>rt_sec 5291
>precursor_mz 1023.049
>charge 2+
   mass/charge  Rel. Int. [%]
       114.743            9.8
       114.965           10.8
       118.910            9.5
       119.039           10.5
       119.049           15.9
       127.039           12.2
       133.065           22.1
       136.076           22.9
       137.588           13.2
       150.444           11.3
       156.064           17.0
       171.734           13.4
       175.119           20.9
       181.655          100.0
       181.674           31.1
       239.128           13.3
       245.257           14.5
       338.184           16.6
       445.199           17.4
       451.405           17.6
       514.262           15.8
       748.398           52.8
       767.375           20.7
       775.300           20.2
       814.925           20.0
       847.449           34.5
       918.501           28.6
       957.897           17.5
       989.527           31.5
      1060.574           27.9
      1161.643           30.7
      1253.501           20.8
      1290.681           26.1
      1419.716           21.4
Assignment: VVVGLSAEETAAAVGSTTGAVR, highly likely
Explained intensity: 36%
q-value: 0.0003
Protein match: ECF RNA polymerase sigma factor SigD (sigD, P9WGG9)
Position in protein: 170-191
Neutral mass: 2044.083 Da
Stretches of unproven order: V1-A7, G15-V21
Ions assigned: {"y1": 175.119, "y8": 748.398, "y9": 847.449, "y10": 918.501, "y11": 989.527, "y12": 1060.574, "y13": 1161.643, "y14": 1290.681, "y15": 1419.716}

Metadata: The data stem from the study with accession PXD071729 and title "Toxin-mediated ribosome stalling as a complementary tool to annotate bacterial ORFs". Sample source (organism): Mycobacterium tuberculosis H37Rv. Peptides were generated by digestion with trypsin. Data acquired on Orbitrap Eclipse.